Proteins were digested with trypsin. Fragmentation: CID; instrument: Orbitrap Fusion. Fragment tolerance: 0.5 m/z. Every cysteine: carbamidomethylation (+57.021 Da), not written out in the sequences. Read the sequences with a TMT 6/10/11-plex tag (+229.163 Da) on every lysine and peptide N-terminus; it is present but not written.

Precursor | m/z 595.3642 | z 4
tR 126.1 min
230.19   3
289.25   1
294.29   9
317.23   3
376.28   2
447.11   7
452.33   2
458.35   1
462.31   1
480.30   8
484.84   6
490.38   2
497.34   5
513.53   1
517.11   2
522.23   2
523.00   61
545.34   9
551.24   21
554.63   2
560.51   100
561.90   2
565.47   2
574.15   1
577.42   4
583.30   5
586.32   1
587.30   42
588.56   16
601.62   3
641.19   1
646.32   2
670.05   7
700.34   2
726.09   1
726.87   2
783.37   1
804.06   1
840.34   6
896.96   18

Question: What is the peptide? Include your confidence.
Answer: LDSGKELHINLIPNK
Confidence in the match: 0.99

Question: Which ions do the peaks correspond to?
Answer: 294.29 y3^2; 376.28 y1; 480.30 b5^2; 490.38 y2; 523.00 b10^3; 545.34 b3; 560.51 b11^3; 587.30 y3; 601.62 b7^2; 646.32 y9^2; 670.05 b8^2; 840.34 b11^2; 896.96 b12^2

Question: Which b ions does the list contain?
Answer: b3, b5, b7, b8, b10, b11 and b12.

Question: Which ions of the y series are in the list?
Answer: y1, y2, y3 and y9.

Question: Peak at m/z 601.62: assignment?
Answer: Peak at m/z 601.62, assigned b7^2: the first 7 residues (LDSGKEL), charge 2+.

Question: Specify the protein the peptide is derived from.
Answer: Heat shock protein HSP 90-alpha A2 (HSP90AA2P, Q14568), residues 70 to 84 (other genes whose proteins hold it: 1).